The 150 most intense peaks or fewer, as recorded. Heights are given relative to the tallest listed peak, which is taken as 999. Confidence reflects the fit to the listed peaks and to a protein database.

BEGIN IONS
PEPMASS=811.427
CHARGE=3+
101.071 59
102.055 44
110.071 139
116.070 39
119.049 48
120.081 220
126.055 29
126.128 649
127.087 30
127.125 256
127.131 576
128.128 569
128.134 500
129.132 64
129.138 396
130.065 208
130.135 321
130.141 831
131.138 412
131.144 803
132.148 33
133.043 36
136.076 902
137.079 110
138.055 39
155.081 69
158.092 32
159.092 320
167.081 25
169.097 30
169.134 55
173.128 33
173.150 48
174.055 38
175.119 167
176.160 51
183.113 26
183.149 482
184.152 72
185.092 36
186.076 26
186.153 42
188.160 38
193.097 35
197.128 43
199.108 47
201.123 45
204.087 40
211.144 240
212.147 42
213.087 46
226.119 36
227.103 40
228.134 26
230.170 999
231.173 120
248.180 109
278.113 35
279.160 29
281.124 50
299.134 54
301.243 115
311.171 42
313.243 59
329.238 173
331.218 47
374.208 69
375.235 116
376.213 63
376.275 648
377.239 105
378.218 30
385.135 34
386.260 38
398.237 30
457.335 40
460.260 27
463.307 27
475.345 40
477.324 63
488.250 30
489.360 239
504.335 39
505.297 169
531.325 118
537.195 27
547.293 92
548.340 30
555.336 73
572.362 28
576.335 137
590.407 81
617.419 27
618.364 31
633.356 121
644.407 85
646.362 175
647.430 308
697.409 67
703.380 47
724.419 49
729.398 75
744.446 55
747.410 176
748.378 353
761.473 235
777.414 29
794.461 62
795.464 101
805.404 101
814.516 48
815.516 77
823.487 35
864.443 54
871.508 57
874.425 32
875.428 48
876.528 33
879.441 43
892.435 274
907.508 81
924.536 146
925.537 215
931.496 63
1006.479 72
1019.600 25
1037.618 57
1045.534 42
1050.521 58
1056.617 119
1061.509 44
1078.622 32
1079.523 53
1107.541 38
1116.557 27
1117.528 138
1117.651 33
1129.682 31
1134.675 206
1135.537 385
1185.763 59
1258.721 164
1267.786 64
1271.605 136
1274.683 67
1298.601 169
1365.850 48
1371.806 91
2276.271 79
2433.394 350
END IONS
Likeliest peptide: [+229.1629]-FQAGN[+0.9840]GSWGYPIYNGTLK[+229.1629]
P(correct): 0.98
Other contenders: n/a
Mods: a TMT 6/10/11-plex tag on the N-terminus, deamidation on N5 and a TMT 6/10/11-plex tag on K18 | Chemical formula: C108[13C]8H168N24[15N]2O31 | Bond coverage: 16 of 17 | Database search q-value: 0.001 | Taxon: Homo sapiens | Observed mass: 2431.259 Da | Order not shown by the fragments: W8-G9
Fragment ions: 101.07 Q immonium; 120.08 F immonium; 126.13 reporter ion; 127.13 reporter ion; 127.13 reporter ion; 128.13 reporter ion; 128.13 reporter ion; 129.13 reporter ion; 129.14 reporter ion; 130.14 reporter ion; 130.14 reporter ion; 131.14 reporter ion; 131.14 reporter ion; 132.15 reporter ion isotope; 136.08 Y immonium; 137.08 Y immonium isotope; 159.09 W immonium; 183.15 int PI-CO; 184.15 int PI-CO isotope; 211.14 int PI; 212.15 int PI isotope; 230.17 intact tag; 231.17 intact tag isotope; 278.11 int YN; 374.21 int YPI; 376.28 y1+; 377.24 b1+; 488.25 int PIYN; 489.36 y2+; 505.30 b2+; 548.34 a3+; 576.34 b3+; 590.41 y3+; 633.36 b4+; 647.43 y4+; 744.45 y5-NH3+; 748.38 b5+; 761.47 y5+; 777.41 a6+; 805.40 b6+; 864.44 a7+; 874.43 b7-H2O+; 892.44 b7+; 907.51 y6-NH3+; 924.54 y6+; 1019.60 y7-H2O+; 1037.62 y7+; 1107.54 a9+; 1117.53 b9-H2O+; 1117.65 y8-NH3+; 1134.68 y8+; 1135.54 b9+; 1298.60 b10+

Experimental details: In terms of species, the sample is from Homo sapiens. Conditions of this sample: material: esophageal biopsy; multiplexed: Barrett's esophagus, paired adjacent normal and non-Barrett's control biopsies. Protease used: trypsin. Instrument for these spectra: Q Exactive HF-X. Note that fragments of known charge are reported as if singly charged.